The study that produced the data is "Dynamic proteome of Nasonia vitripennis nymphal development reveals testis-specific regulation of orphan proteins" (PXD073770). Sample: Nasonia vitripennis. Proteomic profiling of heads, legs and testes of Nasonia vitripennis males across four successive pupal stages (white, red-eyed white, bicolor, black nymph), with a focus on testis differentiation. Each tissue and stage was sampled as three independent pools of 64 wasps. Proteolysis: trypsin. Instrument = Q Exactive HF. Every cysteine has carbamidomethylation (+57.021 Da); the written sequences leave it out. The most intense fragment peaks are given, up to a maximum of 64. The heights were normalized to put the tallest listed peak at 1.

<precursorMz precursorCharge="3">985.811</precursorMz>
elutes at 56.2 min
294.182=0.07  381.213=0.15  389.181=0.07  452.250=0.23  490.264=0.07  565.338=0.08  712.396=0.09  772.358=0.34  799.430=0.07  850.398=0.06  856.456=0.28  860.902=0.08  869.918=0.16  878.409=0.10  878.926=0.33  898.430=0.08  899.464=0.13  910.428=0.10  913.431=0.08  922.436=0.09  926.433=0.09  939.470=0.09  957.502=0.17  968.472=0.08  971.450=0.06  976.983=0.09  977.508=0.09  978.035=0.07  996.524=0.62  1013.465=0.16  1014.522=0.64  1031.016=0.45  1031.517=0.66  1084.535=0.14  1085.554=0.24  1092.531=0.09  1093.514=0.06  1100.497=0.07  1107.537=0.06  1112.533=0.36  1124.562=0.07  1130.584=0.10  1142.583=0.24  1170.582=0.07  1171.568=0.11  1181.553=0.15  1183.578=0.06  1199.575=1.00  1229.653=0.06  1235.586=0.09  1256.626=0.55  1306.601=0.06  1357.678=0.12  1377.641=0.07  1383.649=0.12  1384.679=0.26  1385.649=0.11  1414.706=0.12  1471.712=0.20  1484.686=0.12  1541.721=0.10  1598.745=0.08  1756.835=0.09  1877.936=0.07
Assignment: VSDGEQRPGSVSPSTGGTGGGAGTGSFIASFK (almost certain, 99%)
Bonds covered: 22 of 31; From protein: Tubulin polymerization-promoting protein homolog (A0A7M7G5M3); Organism: Nasonia vitripennis; Measured neutral mass: 2954.411 Da
Peak labels:
294.182=0.07[y2]  381.213=0.15[y3]  389.181=0.07[?]  452.250=0.23[y4]  490.264=0.07[?]  565.338=0.08[y5]  712.396=0.09[y6]  772.358=0.34[b7]  799.430=0.07[y7]  850.398=0.06[b18²⁺]  856.456=0.28[y8]  860.902=0.08[?]  869.918=0.16[?]  878.409=0.10[?]  878.926=0.33[?]  898.430=0.08[?]  899.464=0.13[?]  910.428=0.10[?]  913.431=0.08[y21-H2O²⁺]  922.436=0.09[y21²⁺]  926.433=0.09[b9]  939.470=0.09[?]  957.502=0.17[y9]  968.472=0.08[?]  971.450=0.06[b22²⁺]  976.983=0.09[?]  977.508=0.09[?]  978.035=0.07[?]  996.524=0.62[y10-H2O]  1013.465=0.16[b10]  1014.522=0.64[y10]  1031.016=0.45[?]  1031.517=0.66[?]  1084.535=0.14[a11]  1085.554=0.24[y11]  1092.531=0.09[y25²⁺]  1093.514=0.06[?]  1100.497=0.07[?]  1107.537=0.06[?]  1112.533=0.36[b11]  1124.562=0.07[y12-H2O]  1130.584=0.10[?]  1142.583=0.24[y12]  1170.582=0.07[y26²⁺]  1171.568=0.11[a12]  1181.553=0.15[b12-H2O]  1183.578=0.06[?]  1199.575=1.00[b12]  1229.653=0.06[?]  1235.586=0.09[?]  1256.626=0.55[y14]  1306.601=0.06[?]  1357.678=0.12[y15]  1377.641=0.07[?]  1383.649=0.12[b14]  1384.679=0.26[?]  1385.649=0.11[?]  1414.706=0.12[y16]  1471.712=0.20[y17]  1484.686=0.12[b15]  1541.721=0.10[b16]  1598.745=0.08[b17]  1756.835=0.09[?]  1877.936=0.07[?]